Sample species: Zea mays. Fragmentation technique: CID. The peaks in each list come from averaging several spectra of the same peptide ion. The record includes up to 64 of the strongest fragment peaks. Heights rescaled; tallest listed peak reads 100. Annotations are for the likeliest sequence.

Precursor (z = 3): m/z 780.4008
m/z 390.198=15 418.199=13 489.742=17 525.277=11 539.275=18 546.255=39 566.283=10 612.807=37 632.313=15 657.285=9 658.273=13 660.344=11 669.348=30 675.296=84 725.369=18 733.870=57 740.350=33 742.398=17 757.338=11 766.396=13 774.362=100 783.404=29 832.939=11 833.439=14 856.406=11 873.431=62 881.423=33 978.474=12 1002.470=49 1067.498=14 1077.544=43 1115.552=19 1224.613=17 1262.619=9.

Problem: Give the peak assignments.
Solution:
418.199 y3 +ENR
546.255 y4 +Q
675.296 y5 +E
774.362 y6 +V
873.431 y7 +V
1002.470 y8 +E
1115.552 y9 +L
1262.619 y10 +F
566.283 b5
766.396 b7 +TV
881.423 b8 +D
978.474 b9 +P
489.742 b9^2+
1077.544 b10 +V
539.275 b10^2+
1224.613 b11 +F
612.807 b11^2+
669.348 b12^2+ +L
733.870 b13^2+ +E
783.404 b14^2+ +V
832.939 b15^2+ +V
657.285 y5-H2O
658.273 y5-NH3
757.338 y6-NH3
856.406 y7-NH3
660.344 b12-H2O^2+
390.198 int FLE
833.439 b15^2+ iso1

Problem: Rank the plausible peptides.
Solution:
  IDSHITVDPVFLEVVEQENR (0.99)

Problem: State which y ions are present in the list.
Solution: y3, y4, y5, y6, y7, y8, y9 and y10.

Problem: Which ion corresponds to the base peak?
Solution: m/z 774.362 represents y6, namely the last 6 residues (VEQENR), charge 1+.

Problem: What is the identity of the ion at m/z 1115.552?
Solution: The ion observed at m/z 1115.552 is y9. It represents the last 9 residues (LEVVEQENR), charge 1+.

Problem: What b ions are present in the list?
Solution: b5, b7, b8, b9, b10, b11, b12, b13, b14 and b15.